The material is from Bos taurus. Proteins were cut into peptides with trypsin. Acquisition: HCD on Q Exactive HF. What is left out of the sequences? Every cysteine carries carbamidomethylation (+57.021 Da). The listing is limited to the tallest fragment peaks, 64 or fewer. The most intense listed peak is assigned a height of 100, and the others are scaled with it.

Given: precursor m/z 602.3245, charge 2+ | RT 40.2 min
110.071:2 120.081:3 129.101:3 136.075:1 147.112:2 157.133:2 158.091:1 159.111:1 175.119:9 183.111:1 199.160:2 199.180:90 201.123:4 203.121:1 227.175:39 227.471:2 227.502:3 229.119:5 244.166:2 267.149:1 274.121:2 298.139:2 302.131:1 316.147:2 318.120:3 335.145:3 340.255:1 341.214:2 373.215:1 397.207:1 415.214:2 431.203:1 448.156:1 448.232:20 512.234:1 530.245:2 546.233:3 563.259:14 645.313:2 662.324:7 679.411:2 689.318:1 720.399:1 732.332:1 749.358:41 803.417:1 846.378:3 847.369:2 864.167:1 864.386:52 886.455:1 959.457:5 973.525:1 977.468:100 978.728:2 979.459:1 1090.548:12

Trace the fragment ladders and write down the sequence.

The 2+ precursor at m/z 602.3245 corresponds to a neutral mass of 1202.634 Da.

Reading from the C-terminal end, the y series starts at water plus a proton (19.018):
y1 175.119: +156.101 = R
y2 335.145: +160.026 = C(+57.02)
y3 448.232: +113.087 = L/I
y4 563.259: +115.027 = D
y5 662.324: +99.065 = V
y6 749.358: +87.034 = S
y7 864.386: +115.028 = D
y8 977.468: +113.082 = L/I
y9 1090.548: +113.080 = L/I
Delta (MH+ - last y): 113.09 = L/I

Beginning at a proton (1.007), read the b ions from the N-terminus:
b2 227.175: +226.168 = a gap consistent with L/I + L/I
b3 340.255: +113.080 = L/I

It matches IILDSVDLCR, which is 1202.633 Da by calculation. These steps cannot tell L from I.

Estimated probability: 99%
Fragment annotation:
175.119: y1 +R
335.145: y2 +C
448.232: y3 +L
563.259: y4 +D
662.324: y5 +V
749.358: y6 +S
864.386: y7 +D
977.468: y8 +L
1090.548: y9 +I
227.175: b2 +II
340.255: b3 +L
158.091: y1-NH3
318.120: y2-NH3
431.203: y3-NH3
546.233: y4-NH3
732.332: y6-NH3
846.378: y7-H2O
847.369: y7-NH3
959.457: y8-H2O
199.180: a2
201.123: int LD-CO
229.119: int LD
274.121: int LC
298.139: int LDS-H2O
302.131: int DSV
316.147: int LDS
415.214: int LDSV